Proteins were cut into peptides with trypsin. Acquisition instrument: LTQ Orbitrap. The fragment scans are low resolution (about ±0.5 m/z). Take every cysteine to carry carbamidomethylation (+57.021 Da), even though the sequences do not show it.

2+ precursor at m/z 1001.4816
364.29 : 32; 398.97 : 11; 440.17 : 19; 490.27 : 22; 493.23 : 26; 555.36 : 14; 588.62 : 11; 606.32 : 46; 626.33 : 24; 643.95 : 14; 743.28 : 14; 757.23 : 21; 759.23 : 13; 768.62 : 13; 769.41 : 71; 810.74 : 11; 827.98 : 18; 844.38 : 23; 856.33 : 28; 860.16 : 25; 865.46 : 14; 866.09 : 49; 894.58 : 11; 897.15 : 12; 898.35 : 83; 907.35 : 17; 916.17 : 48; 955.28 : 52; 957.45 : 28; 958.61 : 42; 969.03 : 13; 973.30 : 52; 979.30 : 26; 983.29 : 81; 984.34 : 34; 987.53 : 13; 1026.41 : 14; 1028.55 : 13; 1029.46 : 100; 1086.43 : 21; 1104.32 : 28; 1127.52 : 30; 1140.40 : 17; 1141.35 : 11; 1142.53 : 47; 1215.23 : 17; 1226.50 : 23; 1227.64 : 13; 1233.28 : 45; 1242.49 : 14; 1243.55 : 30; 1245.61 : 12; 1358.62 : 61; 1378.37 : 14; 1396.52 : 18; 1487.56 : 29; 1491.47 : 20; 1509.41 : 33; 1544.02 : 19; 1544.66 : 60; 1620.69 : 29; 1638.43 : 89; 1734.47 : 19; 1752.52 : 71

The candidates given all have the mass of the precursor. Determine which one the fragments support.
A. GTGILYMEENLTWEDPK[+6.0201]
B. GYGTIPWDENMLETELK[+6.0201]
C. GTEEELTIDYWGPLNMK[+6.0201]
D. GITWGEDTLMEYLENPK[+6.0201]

Final answer: D, GITWGEDTLMEYLENPK[+6.0201]. Matched b and y ions per candidate: 4 for A, 3 for B, 3 for C and 23 for D.

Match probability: 0.99
Ions assigned: 364.29: y3 | 440.17: b4-H2O | 493.23: y4 | 606.32: y5 | 626.33: b6-H2O | 759.23: b7 | 769.41: y6 | 860.16: b8 | 866.09: y14 2+ | 898.35: y7 | 916.17: y15 2+ | 955.28: b9-H2O | 973.30: b9 | 1029.46: y8 | 1086.43: b10-H2O | 1104.32: b10 | 1142.53: y9 | 1226.50: y10-NH3 | 1227.64: y10-NH3 isotope | 1233.28: b11 | 1243.55: y10 | 1358.62: y11 | 1378.37: b12-H2O | 1396.52: b12 | 1487.56: y12 | 1491.47: b13-H2O | 1509.41: b13 | 1544.66: y13 | 1620.69: b14-H2O | 1638.43: b14 | 1752.52: b15